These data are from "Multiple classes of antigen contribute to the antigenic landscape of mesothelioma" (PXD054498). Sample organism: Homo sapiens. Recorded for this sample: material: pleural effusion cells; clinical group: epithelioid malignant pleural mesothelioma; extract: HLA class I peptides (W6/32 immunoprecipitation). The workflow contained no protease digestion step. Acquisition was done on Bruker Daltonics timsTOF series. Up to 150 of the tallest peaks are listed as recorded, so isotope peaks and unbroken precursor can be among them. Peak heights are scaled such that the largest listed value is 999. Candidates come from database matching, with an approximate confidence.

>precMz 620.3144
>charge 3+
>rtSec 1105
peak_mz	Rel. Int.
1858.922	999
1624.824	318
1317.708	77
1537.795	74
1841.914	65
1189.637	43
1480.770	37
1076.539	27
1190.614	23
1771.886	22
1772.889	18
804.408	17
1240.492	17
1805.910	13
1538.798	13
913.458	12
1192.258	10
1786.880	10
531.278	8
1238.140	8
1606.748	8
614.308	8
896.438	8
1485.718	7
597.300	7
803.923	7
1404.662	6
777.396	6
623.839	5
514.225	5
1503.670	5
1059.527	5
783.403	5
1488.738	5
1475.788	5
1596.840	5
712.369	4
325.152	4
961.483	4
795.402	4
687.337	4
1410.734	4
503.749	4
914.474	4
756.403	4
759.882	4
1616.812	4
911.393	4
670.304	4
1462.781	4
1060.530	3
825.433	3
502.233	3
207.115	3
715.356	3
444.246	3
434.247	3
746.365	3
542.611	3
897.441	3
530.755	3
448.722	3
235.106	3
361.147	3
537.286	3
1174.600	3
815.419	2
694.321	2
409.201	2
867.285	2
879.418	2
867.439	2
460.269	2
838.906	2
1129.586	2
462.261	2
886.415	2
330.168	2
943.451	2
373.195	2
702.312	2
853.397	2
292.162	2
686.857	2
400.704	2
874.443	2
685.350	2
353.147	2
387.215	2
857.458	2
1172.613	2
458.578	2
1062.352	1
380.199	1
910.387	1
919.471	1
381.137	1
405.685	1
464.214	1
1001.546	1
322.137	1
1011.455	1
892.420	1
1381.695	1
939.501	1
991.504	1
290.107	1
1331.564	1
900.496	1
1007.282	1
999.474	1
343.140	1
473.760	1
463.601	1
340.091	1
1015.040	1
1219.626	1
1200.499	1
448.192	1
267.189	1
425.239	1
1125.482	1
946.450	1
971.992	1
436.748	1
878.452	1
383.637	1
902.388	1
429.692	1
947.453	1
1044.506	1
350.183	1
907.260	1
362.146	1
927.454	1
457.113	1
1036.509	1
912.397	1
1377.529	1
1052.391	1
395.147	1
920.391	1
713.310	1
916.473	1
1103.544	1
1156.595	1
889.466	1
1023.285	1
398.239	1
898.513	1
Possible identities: {"SFSGYKIYPGHGRRYA": "confident, 99%"}
Modified residues: none; Mass error: -3.3 ppm; Explained intensity: 79%; Bond coverage: 10 of 15; Species: Homo sapiens; Precursor neutral mass: 1857.921 Da
What each peak is:
207.115  a2
235.106  b2
322.137  b3
361.147  b4-H2O
362.146  b4-H2O iso1
380.199  y6^2
448.722  y8-NH3^2
462.261  int GYKI
614.308  prec-H2O^3
670.304  b6
783.403  b7
795.402  b14-NH3^2
803.923  b14^2
804.408  y14-NH3^2
896.438  y8-NH3
897.441  y8-NH3 iso1
913.458  y8
914.474  y8 iso1
946.450  b8
947.453  b8 iso1
1076.539  y9
1317.708  y11
1480.770  y12
1537.795  y13
1538.798  y13 iso1
1624.824  y14
1771.886  y15
1772.889  y15 iso1
1858.922  prec